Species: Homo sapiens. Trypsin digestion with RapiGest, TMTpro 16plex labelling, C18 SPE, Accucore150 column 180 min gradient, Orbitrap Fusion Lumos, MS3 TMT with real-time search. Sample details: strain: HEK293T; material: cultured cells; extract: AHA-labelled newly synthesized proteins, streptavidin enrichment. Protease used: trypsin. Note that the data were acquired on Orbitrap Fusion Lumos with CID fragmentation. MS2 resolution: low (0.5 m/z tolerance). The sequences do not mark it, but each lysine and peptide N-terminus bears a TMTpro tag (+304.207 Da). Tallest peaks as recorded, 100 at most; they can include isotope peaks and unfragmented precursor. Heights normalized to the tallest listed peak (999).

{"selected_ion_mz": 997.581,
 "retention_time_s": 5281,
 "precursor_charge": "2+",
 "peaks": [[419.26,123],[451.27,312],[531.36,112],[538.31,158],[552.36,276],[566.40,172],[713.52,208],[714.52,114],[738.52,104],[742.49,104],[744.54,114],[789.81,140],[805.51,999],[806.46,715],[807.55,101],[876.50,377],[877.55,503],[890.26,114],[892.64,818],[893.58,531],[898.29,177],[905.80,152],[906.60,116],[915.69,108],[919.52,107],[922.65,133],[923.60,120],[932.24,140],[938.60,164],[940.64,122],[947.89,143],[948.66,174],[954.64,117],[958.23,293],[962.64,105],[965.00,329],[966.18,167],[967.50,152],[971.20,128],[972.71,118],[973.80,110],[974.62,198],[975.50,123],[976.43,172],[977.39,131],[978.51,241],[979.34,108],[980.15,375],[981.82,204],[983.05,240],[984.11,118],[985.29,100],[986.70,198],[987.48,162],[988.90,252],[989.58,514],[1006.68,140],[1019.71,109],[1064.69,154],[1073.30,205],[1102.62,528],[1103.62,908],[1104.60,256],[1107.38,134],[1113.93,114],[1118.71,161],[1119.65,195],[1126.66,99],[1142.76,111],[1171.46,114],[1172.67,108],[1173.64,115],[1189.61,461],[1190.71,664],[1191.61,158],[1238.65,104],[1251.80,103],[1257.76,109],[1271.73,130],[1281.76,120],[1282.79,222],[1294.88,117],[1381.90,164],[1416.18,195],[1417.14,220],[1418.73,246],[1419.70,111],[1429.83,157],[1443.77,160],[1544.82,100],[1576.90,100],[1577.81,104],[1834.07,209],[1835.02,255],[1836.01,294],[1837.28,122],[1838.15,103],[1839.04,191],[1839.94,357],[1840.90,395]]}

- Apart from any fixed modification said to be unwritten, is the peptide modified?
  No modifications to list.

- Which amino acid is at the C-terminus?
  Lysine, K.

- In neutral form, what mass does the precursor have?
  1993.147 Da [(m/z − 1.00728) × 2].

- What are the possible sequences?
  NFFYIISPGVTK 99%

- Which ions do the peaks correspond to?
  805.51 [y5], 892.64 [y6], 893.58 [y6 iso1], 1102.62 [b6], 989.58 [b5], 1189.61 [b7], 876.50 [b4], 451.27 [y1], 552.36 [y2], 713.52 [b3], 566.40 [b2], 1118.71 [y8], 538.31 [a2], 419.26 [b1], 1281.76 [y9], 714.52 [b3 iso1]

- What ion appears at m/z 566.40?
  That peak, m/z 566.40, is b2: the first 2 residues (NF), charge 1+.

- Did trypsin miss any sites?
  It has none.